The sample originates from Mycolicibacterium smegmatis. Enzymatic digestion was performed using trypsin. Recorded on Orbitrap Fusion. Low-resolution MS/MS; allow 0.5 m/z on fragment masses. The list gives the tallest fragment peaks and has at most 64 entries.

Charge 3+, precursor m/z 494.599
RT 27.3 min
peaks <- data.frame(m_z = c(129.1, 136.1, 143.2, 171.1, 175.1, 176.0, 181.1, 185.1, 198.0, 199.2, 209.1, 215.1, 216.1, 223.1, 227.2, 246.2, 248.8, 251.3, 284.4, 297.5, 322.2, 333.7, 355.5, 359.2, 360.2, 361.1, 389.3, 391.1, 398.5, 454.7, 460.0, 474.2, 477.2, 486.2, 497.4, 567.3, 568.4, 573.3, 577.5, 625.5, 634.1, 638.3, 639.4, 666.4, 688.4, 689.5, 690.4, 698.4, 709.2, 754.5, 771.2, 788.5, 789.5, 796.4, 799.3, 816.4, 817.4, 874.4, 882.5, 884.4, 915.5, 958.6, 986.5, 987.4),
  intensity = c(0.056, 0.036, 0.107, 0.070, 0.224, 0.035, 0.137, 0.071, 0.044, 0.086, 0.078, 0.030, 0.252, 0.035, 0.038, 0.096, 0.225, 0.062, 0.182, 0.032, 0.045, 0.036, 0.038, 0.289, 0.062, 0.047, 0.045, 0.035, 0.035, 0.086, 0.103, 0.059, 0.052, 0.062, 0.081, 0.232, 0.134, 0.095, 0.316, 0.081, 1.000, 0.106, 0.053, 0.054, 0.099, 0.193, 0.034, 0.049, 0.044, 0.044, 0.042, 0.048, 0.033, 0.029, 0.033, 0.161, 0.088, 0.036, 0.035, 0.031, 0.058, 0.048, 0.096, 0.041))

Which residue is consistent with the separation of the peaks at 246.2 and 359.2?
The difference is 113.0, which corresponds to leucine or isoleucine (L/I), residue mass 113.1.

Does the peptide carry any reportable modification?
No, none to report.

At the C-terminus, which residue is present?
That is arginine (R).

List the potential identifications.
1. SQISRDEVAHLAR (99%)

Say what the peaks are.
y1 (175.1), b2 (216.1), y2 (246.2), y4++ (248.8), y5++ (284.4), y6++ (333.7), y3 (359.2), y3 isotope (360.2), y7++ (398.5), y5 (567.3), y10++ (577.5), y11++ (634.1), y6 (666.4), b7-NH3 (799.3), b7 (816.4), b7 isotope (817.4), b8 (915.5), b9 (986.5), b9 isotope (987.4)

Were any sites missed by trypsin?
Yes, 1: after R5.

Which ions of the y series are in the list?
y1, y2, y3, y4, y5, y6, y7, y10 and y11.

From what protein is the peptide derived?
Aspartyl/glutamyl-tRNA(Asn/Gln) amidotransferase subunit C (gatC, A0QUW9), residues 2 to 14.

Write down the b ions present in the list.
b2, b7, b8 and b9.